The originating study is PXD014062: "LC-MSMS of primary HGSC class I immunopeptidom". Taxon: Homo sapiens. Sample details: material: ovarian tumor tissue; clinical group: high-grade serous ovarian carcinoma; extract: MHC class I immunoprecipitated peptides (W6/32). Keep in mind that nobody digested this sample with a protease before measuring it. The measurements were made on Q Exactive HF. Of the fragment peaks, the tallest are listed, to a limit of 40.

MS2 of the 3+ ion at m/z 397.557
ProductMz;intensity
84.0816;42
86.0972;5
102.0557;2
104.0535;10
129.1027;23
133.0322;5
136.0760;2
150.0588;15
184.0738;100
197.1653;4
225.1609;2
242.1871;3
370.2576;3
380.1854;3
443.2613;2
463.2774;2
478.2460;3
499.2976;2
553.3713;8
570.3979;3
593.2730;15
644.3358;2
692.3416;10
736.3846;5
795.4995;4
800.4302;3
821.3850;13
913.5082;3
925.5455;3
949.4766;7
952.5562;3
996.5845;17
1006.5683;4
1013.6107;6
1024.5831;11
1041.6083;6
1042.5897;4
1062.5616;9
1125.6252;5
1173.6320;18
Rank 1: KLKEVDRTAM - 0.99
Molecular formula: C50H91N15O16S; Theoretical neutral mass: 1189.6489 Da; Intensity explained: 42%; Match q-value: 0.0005; Protein: Protein transport protein Sec31A (SEC31A, O94979); Location: 2-11; Protein's organism: Homo sapiens; Measured neutral mass: 1189.649 Da; Residues the ladder does not order: R7-A9
Peak identities: 84.0816 immonium K-NH3; 86.0972 immonium L/I; 102.0557 immonium E; 104.0535 immonium M; 150.0588 y1+; 225.1609 b2-NH3+; 242.1871 b2+; 478.2460 y4+; 593.2730 y5+; 692.3416 y6+; 821.3850 y7+; 949.4766 y8+; 952.5562 b8-H2O+; 1013.6107 a9+; 1024.5831 b9-NH3+; 1041.6083 b9+; 1062.5616 y9+